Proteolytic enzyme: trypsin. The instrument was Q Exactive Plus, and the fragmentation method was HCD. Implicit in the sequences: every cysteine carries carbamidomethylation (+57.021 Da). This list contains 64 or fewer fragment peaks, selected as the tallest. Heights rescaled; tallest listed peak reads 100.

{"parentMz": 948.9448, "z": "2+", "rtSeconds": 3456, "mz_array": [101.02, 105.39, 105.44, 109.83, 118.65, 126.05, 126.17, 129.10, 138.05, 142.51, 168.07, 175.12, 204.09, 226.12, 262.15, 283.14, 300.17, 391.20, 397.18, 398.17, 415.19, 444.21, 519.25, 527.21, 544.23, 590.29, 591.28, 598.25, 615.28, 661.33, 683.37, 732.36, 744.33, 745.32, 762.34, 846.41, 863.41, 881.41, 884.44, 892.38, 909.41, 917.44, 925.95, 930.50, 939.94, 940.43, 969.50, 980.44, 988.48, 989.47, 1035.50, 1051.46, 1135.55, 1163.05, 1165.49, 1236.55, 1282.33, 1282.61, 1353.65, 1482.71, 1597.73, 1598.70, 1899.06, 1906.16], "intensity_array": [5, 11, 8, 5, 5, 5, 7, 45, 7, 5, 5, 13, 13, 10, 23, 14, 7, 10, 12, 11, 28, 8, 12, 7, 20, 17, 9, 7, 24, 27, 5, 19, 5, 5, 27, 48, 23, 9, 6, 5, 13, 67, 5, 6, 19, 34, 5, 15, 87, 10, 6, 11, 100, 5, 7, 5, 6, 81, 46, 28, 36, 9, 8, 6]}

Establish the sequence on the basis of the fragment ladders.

Precursor m/z = 948.9448, charge = 2+, neutral mass = 1895.875 Da.

From the C-terminus, the y series, with water plus one proton (19.018) as its origin:
y1 175.12: +156.10 = R
y2 262.15: +87.03 = S
y3 391.20: +129.05 = E
y4 519.25: +128.05 = Q
y5 590.29: +71.04 = A
y6 661.33: +71.04 = A
y7 732.36: +71.03 = A
y8 846.41: +114.05 = N
y9 917.44: +71.03 = A
y10 988.48: +71.04 = A
y11 1135.55: +147.07 = F
y12 1282.61: +147.06 = F
y13 1353.65: +71.04 = A
y14 1482.71: +129.06 = E
y15 1597.73: +115.02 = D
Between the last y ion and the whole peptide (MH+): 299.15 = a gap that could be L/I + W

Start at 1.007 (a proton) and follow the b series from the N-terminus:
b(n) 300.17: +299.16 = a gap that could be L/I + W
b(n) 415.19: +115.02 = D
b(n) 544.23: +129.04 = E
b(n) 615.28: +71.05 = A
b(n) 762.34: +147.06 = F
b(n) 909.41: +147.07 = F
b(n) 980.44: +71.03 = A
b(n) 1236.55: +256.11 = a gap consistent with Q + Q

What the steps support is [299.16 Da]DEAFFAANAAAQESR; they leave the rest open.

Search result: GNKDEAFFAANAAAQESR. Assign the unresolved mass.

299.16: GNK, 299.159 by calculation
The peptide's calculated mass is 1895.876 Da.

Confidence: near certain
Interpreted peaks: 175.12 y1, 262.15 y2, 283.14 b3-NH3, 300.17 b3, 391.20 y3, 397.18 b4-H2O, 398.17 b4-NH3, 415.19 b4, 444.21 internal KDEA, 519.25 y4, 527.21 b5-NH3, 544.23 b5, 590.29 y5, 598.25 b6-NH3, 615.28 b6, 661.33 y6, 732.36 y7, 744.33 b7-H2O, 745.32 b7-NH3, 762.34 b7, 846.41 y8, 863.41 y16 2+, 881.41 a8, 892.38 b8-NH3, 909.41 b8, 917.44 y9, 939.94 parent-H2O 2+, 940.43 parent-NH3 2+, 980.44 b9, 988.48 y10, 1135.55 y11, 1236.55 b12, 1282.61 y12, 1353.65 y13, 1482.71 y14, 1597.73 y15